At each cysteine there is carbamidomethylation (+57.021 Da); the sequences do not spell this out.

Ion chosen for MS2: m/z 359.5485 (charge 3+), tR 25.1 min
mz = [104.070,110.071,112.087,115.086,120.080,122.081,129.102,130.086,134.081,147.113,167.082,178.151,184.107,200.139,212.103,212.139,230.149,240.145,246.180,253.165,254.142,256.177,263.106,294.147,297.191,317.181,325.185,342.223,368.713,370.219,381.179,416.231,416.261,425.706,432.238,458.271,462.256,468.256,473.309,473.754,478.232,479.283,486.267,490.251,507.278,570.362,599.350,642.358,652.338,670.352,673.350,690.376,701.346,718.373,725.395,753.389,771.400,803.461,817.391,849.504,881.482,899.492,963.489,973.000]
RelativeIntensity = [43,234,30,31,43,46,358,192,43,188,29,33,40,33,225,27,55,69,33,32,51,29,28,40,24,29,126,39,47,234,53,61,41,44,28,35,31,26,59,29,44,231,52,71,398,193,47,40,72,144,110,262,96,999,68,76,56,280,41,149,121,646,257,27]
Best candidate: RVNHPNIVK
Conf.: 99%
Molecular formula: C47H81N17O12 | Mass error: -1.3 ppm | Bond coverage: 7 of 8 | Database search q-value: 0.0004 | Source protein: Mitogen-activated protein kinase kinase kinase 7 (MAP3K7, O43318) | Observed mass: 1075.624 Da | Order taken from the database: R1-V2
Peak identities:
ion	m/z
y1+	147.113
y2+	246.180
y4+	473.309
y5+	570.362
b2+	256.177
b3+	370.219
b4+	507.278
b4++	254.142
b6+	718.373
b7++	416.231
y1-H2O+	129.102
y1-NH3+	130.086
b2-NH3++	120.080
b4-NH3+	490.251
b6-NH3+	701.346
a3+	342.223
a4+	479.283
a6+	690.376
internal PNI	325.185
immonium H	110.071
immonium R-NH3	112.087

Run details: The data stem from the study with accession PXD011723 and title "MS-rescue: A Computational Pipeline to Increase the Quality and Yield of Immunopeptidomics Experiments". Source species: Homo sapiens. No protease step here; the peptides were measured undigested. The mass spectrometer used for acquisition was Orbitrap Fusion Lumos.